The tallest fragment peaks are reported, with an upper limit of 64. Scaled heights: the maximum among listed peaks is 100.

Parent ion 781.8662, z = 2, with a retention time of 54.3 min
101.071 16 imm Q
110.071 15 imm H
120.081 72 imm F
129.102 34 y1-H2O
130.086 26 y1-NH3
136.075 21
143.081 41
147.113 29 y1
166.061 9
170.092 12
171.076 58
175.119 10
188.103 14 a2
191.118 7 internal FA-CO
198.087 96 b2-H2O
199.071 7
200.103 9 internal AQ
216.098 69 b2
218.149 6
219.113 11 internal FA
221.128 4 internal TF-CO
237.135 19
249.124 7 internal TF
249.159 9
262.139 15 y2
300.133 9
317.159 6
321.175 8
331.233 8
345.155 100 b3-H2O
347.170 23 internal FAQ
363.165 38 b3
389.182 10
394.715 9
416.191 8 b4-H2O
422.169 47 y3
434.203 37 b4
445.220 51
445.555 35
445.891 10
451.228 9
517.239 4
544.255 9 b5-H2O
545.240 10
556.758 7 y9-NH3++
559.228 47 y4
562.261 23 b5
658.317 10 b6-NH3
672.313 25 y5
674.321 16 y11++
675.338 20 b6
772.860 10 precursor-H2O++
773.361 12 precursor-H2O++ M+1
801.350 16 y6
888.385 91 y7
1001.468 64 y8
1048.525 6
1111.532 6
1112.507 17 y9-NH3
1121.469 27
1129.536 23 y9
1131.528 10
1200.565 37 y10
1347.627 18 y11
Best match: (cam)-GTFAQLSELHC(cam)DK, 0.70

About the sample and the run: Taxon: Homo sapiens. Experimental condition: material: blood plasma; clinical group: intubated premature infant with lung injury. Enzyme: trypsin. MS2 spectra: HCD, acquired on Q Exactive.